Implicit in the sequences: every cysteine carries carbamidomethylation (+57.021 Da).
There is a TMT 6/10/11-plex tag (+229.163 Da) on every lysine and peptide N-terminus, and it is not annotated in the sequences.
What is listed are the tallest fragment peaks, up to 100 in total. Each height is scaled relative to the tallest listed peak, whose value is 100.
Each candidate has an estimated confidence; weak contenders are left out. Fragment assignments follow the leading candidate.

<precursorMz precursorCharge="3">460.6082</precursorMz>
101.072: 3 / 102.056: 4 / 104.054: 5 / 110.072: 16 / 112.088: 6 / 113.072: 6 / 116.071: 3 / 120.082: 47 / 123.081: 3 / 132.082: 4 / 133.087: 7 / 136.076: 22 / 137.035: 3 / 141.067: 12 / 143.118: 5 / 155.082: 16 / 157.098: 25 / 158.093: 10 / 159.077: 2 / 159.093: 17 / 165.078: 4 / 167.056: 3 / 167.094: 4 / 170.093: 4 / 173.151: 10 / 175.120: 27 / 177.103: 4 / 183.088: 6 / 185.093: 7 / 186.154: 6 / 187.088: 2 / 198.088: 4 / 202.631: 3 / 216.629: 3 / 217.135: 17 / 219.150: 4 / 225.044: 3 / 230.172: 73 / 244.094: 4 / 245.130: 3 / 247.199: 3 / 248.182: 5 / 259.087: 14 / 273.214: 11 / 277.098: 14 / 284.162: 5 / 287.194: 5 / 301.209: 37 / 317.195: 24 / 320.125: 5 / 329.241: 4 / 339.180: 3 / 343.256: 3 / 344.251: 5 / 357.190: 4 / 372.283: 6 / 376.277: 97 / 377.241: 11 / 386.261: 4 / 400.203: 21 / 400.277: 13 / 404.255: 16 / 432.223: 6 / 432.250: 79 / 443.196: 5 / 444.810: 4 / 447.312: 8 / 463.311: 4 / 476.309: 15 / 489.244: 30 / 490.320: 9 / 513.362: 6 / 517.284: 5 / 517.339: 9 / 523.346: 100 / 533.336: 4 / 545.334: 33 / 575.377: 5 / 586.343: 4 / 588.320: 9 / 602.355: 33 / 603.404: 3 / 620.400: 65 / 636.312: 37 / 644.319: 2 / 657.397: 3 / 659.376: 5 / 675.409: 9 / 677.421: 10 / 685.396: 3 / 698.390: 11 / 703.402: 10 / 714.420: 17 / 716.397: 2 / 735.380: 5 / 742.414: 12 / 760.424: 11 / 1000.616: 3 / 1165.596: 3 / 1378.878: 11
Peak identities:
* 376.277 = y1 +K
* 523.346 = y2 +F
* 620.400 = y3 +P
* 677.421 = y4 +G
* 301.209 = b1 +A
* 432.250 = b2 +M
* 545.334 = b3 +I
* 602.355 = b4 +G
* 703.402 = b5 +T
* 760.424 = b6 +G
* 685.396 = b5-H2O
* 742.414 = b6-H2O
* 273.214 = a1
* 404.255 = a2
* 517.339 = a3
* 675.409 = a5
* 141.067 = int GT-H2O
* 155.082 = int GP
* 159.077 = int GT
* 217.135 = int PF-CO
* 245.130 = int PF
* 104.054 = immonium M
* 120.082 = immonium F
* 230.172 = tag ion
Candidate sequences: {"AMIGTGPFK": "99%"}
PTMs: only the fixed ones
Elemental formula: C58[13C]8H108N12[15N]2O15S
Monoisotopic mass: 1378.8048 Da
Species: Cupriavidus necator
Observed mass: 1378.803 Da
Order not fixed by the main ion series: none

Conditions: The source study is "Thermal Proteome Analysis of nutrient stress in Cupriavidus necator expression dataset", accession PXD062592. The sample comes from Cupriavidus necator H16. Experimental condition: strain: H16; material: cells. Enzyme used for proteolysis: trypsin. Source instrument: Q Exactive. Multiply charged fragments may be listed at their singly charged m/z, since the data were charge-deconvoluted.